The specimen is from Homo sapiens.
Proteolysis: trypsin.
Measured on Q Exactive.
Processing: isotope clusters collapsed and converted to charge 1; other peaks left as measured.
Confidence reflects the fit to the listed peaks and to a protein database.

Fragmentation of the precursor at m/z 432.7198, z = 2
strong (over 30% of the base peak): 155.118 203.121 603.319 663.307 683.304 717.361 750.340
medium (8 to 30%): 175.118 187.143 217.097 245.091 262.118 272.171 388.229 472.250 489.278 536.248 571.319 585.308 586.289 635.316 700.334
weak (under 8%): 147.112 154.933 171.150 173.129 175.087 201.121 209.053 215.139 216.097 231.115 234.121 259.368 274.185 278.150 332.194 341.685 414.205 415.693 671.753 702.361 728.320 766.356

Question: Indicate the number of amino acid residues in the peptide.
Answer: Its length is 7 residues.

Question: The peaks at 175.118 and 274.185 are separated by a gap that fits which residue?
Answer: Subtraction gives 99.067, which matches the residue mass of valine (V) (99.068).

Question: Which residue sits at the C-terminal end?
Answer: The residue is arginine (R).

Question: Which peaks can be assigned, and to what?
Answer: 175.12 (y1+), 216.10 (internal-NT), 234.12 (a2+), 245.09 (b2-NH3+), 262.12 (b2+), 274.19 (y2+), 388.23 (y3+), 472.25 (y4-NH3+), 489.28 (y4+), 585.31 (y5-H2O+), 586.29 (y5-NH3+), 603.32 (y5+), 700.33 (y6-NH3+), 717.36 (y6+)

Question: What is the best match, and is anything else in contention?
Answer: {"FNNTNVR": "almost certain"}

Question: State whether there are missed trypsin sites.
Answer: Count: 0.